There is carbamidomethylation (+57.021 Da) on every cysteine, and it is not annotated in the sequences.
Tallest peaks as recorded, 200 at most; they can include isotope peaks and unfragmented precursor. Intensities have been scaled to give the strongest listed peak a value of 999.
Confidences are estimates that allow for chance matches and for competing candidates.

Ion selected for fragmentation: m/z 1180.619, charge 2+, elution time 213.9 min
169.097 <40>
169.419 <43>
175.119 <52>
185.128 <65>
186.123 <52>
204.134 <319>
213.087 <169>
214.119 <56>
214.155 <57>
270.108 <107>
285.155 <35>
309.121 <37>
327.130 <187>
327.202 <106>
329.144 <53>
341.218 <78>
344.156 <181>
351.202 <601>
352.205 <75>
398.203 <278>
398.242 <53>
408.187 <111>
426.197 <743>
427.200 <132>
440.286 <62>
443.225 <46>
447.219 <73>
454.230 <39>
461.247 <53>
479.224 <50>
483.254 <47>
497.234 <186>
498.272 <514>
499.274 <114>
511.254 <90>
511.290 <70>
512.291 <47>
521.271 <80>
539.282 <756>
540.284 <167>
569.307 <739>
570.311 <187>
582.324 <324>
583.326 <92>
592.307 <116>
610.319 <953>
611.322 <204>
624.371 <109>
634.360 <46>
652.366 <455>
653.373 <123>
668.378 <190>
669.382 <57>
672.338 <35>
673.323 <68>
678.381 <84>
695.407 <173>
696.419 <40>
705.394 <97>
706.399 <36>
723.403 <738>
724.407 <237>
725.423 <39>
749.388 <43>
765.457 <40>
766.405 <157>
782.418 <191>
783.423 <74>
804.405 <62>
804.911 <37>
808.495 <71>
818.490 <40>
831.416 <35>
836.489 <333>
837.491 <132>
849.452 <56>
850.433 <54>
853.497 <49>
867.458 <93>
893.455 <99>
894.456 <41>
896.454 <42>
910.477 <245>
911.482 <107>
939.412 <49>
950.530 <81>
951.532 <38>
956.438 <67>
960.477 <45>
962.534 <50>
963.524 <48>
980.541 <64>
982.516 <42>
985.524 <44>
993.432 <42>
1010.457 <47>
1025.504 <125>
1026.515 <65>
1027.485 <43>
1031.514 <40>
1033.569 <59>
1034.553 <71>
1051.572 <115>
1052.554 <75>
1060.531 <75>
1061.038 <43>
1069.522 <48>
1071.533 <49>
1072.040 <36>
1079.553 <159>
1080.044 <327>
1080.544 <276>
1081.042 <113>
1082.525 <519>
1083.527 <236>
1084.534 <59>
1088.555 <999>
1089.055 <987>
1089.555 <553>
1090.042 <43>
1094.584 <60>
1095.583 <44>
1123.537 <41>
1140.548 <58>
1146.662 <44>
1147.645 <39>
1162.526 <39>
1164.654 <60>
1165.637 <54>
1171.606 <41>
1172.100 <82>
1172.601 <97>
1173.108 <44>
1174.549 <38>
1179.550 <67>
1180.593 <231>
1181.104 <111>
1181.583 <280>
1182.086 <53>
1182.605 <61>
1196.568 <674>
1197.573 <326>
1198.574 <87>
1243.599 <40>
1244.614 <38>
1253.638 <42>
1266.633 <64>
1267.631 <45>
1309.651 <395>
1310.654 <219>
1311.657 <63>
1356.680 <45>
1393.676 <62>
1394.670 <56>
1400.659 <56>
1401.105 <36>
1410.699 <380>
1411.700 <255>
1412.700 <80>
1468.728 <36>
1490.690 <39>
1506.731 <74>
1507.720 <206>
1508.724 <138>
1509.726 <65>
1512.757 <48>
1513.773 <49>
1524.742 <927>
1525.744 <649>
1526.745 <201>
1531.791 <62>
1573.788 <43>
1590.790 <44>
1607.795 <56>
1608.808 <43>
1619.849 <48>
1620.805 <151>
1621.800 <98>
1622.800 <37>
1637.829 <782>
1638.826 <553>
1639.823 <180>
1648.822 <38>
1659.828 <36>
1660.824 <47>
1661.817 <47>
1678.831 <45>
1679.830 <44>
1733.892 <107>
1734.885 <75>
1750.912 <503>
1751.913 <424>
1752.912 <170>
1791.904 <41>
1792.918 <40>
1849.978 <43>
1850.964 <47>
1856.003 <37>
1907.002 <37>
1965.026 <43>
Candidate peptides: unidentified

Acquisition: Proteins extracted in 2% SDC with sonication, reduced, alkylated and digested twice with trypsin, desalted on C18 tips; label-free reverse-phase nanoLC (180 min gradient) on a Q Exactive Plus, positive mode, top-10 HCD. Recorded for this sample: organism: Synechococcus; treatment: cyanophage infection. The protease here was trypsin. Fragmentation mode: HCD.